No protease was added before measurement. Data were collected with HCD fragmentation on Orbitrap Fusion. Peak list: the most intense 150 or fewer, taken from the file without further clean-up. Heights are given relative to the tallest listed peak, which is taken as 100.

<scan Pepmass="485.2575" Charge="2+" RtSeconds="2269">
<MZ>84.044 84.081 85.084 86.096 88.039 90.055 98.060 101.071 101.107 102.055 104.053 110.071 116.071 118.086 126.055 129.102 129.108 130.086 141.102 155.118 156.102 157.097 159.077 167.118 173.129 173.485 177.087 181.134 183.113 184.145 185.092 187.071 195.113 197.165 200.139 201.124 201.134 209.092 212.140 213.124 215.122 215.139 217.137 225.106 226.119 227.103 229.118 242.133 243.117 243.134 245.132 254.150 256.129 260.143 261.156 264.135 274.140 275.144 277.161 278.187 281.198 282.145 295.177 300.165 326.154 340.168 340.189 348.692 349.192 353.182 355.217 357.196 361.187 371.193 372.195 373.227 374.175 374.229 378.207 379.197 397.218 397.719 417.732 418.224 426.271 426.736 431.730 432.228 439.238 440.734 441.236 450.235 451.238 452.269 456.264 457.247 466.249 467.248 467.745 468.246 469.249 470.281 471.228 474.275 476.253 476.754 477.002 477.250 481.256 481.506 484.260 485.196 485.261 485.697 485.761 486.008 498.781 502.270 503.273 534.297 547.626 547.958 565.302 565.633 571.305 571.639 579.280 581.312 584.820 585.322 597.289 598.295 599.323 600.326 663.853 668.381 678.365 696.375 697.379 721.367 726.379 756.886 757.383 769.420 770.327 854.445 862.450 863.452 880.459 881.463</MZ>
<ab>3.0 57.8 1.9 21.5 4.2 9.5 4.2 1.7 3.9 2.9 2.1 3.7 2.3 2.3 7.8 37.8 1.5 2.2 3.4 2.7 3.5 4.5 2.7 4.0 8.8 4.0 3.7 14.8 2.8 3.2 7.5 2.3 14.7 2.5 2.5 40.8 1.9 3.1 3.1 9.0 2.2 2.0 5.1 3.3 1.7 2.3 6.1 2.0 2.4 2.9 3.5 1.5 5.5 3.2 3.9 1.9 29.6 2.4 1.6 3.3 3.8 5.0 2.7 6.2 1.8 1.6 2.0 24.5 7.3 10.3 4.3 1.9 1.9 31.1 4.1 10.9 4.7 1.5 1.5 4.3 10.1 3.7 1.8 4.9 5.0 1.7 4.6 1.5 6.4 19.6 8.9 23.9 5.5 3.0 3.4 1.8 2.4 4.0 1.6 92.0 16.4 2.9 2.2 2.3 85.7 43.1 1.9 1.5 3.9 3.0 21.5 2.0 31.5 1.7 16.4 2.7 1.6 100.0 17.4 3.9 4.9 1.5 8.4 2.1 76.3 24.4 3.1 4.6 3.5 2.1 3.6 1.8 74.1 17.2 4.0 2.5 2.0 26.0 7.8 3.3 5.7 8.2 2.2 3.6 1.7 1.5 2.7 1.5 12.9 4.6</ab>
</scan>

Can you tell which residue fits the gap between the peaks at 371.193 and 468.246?
Peak-to-peak difference 97.053; matches proline (P), residue mass 97.053.

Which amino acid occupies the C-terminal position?
Residue: alanine (A).

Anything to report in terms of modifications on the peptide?
No modifications to list.

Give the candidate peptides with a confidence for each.
KMLEPPPSA [high]

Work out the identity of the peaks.
84.044 Imm-E-H2O
84.081 Imm-K-NH3
85.084 Imm-K-NH3 13C
86.096 Imm-L/I
90.055 y1
101.107 a1
102.055 Imm-E
104.053 Imm-M
157.097 internal PS-CO
159.077 y2-H2O
167.118 internal PP-CO
177.087 y2
185.092 internal PS
195.113 internal PP
209.092 internal EP-H2O
215.139 internal LE-CO
217.137 internal ML-CO
227.103 internal EP
242.133 b2-H2O
243.117 b2-NH3
243.134 internal LE
245.132 internal ML
256.129 y3-H2O
260.143 b2
264.135 internal PPS-H2O
274.140 y3
275.144 y3 13C
282.145 internal PPS
300.165 b5^2+
340.189 internal LEP
348.692 b6^2+
349.192 b6^2+ 13C
353.182 y4-H2O
355.217 b3-H2O
371.193 y4
372.195 y4 13C
373.227 b3
374.175 internal MLE
374.229 b3 13C
379.197 internal PPPS
397.218 b7^2+
397.719 b7^2+ 13C
431.730 b8-H2O^2+
432.228 b8-H2O^2+ 13C
440.734 b8^2+
441.236 b8^2+ 13C
450.235 y5-H2O
451.238 y5-H2O 13C
468.246 y5
469.249 y5 13C
471.228 internal MLEP
474.275 a4
476.253 p-H2O^2+
476.754 p-H2O^2+ 13C
485.261 p^2+
485.761 p^2+ 13C
502.270 b4
503.273 b4 13C
579.280 y6-H2O
581.312 b5-H2O
597.289 y6
598.295 y6 13C
599.323 b5
600.326 b5 13C
668.381 a6
678.365 b6-H2O
696.375 b6
697.379 b6 13C
862.450 b8-H2O
863.452 b8-H2O 13C
880.459 b8
881.463 b8 13C

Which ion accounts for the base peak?
The ion at m/z 502.270 is b4, corresponding to the first 4 residues (KMLE), charge 1+.

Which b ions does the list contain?
b2, b3, b4, b5, b6, b7 and b8.

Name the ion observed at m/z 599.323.
Peak at m/z 599.323, assigned b5: the first 5 residues (KMLEP), charge 1+.